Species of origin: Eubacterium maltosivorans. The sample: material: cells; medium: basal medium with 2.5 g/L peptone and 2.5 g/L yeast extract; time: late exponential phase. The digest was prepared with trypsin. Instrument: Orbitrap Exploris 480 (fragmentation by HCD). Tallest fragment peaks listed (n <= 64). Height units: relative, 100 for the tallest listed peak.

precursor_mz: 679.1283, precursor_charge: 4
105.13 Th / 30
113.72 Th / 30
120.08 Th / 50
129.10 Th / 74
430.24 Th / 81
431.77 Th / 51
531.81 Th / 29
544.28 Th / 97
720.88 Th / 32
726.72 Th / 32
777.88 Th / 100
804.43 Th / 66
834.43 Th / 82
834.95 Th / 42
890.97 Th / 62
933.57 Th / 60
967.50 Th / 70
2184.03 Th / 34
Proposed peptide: VIKPVIDPALLDENTKYFINPTGR
Conf.: 0.90
Modifications: none
Chemical formula: C125H201N31O36
Monoisotopic mass: 2712.4851 Da
Bonds covered: 8 of 23
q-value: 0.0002
Source protein: S-adenosylmethionine synthase (metK, A0A4P9C8X6)
Species: Eubacterium maltosivorans
Order not fixed by the main ion series: V1-P8, D12-K16, F18-I19, P21-R24
Annotation:
120.08,Imm-F
430.24,y4+
431.77,b8++
544.28,y5+
777.88,y13++
804.43,y7+
834.43,y14++
890.97,y15++
933.57,b9+
967.50,y8+